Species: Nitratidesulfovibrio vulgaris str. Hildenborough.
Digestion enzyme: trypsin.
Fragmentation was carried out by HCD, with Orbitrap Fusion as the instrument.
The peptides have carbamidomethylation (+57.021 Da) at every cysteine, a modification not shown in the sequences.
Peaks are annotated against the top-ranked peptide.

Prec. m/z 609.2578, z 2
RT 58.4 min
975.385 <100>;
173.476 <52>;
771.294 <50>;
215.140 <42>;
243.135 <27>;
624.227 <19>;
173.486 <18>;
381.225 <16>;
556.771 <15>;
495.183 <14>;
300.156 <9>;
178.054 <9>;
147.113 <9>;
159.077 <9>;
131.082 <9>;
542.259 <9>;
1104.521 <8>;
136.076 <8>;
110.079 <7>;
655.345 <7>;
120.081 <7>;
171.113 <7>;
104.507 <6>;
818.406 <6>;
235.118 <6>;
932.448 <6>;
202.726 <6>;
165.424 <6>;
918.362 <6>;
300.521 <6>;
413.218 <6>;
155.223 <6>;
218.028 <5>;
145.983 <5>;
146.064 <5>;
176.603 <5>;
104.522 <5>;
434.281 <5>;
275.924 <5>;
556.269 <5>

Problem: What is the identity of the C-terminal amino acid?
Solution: R, that is, arginine.

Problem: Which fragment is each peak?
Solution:
120.081: immonium F
215.140: a2
243.135: b2
300.156: b3
495.183: y3
624.227: y4
771.294: y5
918.362: y6
975.385: y7

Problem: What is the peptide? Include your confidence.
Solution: IEGFFECCR (99%)

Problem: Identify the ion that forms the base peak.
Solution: It is y7 at m/z 975.385: the last 7 residues (GFFECCR), charge 1+.